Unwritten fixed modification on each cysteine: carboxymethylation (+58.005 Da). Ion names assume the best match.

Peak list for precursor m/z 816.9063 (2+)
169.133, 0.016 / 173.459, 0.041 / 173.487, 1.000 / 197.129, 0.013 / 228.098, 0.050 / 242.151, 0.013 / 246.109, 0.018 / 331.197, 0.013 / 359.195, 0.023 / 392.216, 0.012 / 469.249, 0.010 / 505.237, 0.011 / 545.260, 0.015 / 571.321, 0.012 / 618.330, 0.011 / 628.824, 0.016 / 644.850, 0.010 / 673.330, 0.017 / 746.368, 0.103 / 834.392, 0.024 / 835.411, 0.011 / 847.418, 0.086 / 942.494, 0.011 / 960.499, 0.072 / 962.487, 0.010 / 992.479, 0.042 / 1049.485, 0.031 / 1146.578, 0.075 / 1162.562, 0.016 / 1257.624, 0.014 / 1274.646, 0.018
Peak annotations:
ion	m/z
b6+	673.33
y7+	847.42
y8-H2O+	942.49
y8+	960.50
Best match: TPM[Oxidation]DLVLNWQNGTK 60% / RISNLAMSSYTFDK 10%
The evidence is split between these peptides.

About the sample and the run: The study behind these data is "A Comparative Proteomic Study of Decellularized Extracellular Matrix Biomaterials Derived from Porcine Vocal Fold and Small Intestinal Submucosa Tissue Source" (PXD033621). The biological source of the sample is Sus scrofa. Recorded for this sample: material: vocal fold; treatment: native (not decellularized). Protease used: trypsin. Data were collected on Orbitrap Fusion.